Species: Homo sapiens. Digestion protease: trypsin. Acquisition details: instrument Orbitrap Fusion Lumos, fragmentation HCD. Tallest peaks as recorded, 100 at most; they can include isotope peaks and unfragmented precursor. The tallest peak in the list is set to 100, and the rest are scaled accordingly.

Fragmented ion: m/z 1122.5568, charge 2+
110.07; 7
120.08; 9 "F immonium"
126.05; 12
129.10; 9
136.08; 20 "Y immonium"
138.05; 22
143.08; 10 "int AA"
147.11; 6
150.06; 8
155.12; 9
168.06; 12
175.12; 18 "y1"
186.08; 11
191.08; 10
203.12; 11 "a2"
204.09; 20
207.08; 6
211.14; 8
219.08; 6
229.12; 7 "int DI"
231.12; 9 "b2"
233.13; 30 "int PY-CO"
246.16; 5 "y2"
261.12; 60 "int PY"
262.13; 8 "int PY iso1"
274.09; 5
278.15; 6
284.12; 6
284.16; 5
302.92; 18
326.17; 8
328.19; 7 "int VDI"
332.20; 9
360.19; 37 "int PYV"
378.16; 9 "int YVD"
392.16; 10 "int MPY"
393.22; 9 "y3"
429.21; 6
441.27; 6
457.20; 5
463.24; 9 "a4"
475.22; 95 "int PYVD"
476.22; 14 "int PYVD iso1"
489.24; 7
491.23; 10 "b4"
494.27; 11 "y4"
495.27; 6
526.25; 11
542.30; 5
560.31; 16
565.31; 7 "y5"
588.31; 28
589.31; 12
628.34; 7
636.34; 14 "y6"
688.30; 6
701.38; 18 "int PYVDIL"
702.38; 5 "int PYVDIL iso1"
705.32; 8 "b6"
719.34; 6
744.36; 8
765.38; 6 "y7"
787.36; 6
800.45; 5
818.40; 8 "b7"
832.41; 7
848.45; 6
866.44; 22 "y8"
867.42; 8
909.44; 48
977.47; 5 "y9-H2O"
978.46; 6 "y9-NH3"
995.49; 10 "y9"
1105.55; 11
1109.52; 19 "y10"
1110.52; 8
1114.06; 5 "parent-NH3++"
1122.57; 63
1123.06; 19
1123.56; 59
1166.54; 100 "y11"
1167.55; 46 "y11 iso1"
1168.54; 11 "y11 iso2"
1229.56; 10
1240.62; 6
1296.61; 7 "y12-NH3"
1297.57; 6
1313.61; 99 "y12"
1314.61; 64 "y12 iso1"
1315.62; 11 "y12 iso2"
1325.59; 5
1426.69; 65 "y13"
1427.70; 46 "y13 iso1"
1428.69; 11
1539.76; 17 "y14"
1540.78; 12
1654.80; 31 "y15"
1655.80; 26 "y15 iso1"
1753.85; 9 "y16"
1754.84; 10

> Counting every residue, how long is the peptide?
Residues: 20.

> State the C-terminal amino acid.
Arginine, written R.

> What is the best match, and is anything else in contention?
1) VMPYVDILFGNETEAATFAR (0.99)

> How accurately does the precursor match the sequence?
Error +2.6 ppm vs. calculated m/z 1122.5539.

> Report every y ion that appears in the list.
y1, y2, y3, y4, y5, y6, y7, y8, y9, y10, y11, y12, y13, y14, y15 and y16.